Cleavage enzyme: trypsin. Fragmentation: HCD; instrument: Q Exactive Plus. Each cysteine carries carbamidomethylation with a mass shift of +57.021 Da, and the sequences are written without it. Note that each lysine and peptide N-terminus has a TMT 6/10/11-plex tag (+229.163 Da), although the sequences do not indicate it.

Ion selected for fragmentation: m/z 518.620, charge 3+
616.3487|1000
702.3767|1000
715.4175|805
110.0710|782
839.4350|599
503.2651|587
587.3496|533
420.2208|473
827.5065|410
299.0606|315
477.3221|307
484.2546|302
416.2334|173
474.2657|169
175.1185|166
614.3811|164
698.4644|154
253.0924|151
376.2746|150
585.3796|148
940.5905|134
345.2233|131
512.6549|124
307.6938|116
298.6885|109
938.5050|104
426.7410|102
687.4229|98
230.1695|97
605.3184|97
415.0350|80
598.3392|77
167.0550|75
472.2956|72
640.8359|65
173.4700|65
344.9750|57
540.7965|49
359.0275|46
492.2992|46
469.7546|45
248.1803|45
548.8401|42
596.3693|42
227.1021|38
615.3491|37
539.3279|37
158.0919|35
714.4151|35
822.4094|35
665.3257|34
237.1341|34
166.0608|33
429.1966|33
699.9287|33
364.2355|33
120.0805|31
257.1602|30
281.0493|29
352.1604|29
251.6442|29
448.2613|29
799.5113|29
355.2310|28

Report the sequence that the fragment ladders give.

A precursor at m/z 518.620 with charge 3+ means a neutral mass of 1552.838 Da.

y-ion series, C-terminus onward, starting at 19.018 (water plus a proton):
y1 175.1185: +156.1007 = R
y3 345.2233: +170.1048 = a gap that could be A + V, or G + L/I
y4 474.2657: +129.0424 = E
y5 587.3496: +113.0839 = L/I
y6 702.3767: +115.0271 = D
y7 839.4350: +137.0583 = H
y8 938.5050: +99.0700 = V
Delta (MH+ - last y): 615.34 = a gap (residues unknown)

b series, reading in from the N-terminus, initial value a proton (1.007):
b? 416.2334: +415.2261 = a gap that could be W, or A + D, or E + G, after taking off the terminal +229.16
b? 503.2651: +87.0317 = S
b? 616.3487: +113.0836 = L/I
b? 715.4175: +99.0688 = V

That gives <415.2261>SLVHDLE<170.1048>R; these steps do not settle the rest. Read L as L or I.

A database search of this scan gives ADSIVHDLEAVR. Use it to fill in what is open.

415.2261 = [TMT6plex]-AD (calculated 415.227)
170.1048 = AV (calculated 170.106)
Total: 1552.841 Da calculated, 1552.838 Da from the precursor.

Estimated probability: 0.99
Fragment matches: 616.3487 -> b4 | 702.3767 -> y6 | 715.4175 -> b5 | 110.0710 -> immonium H | 839.4350 -> y7 | 503.2651 -> b3 | 587.3496 -> y5 | 420.2208 -> y7^2 | 484.2546 -> b7^2 | 416.2334 -> b2 | 474.2657 -> y4 | 175.1185 -> y1 | 253.0924 -> int HD | 345.2233 -> y3 | 938.5050 -> y8 | 426.7410 -> b6^2 | 687.4229 -> a5 | 230.1695 -> cleaved tag | 605.3184 -> b9^2 | 598.3392 -> b4-18 | 640.8359 -> b10^2 | 540.7965 -> b8^2 | 469.7546 -> y8^2 | 158.0919 -> y1-17 | 822.4094 -> y7-17 | 237.1341 -> int VH | 429.1966 -> int DLEA | 257.1602 -> y2-17 | 352.1604 -> int VHD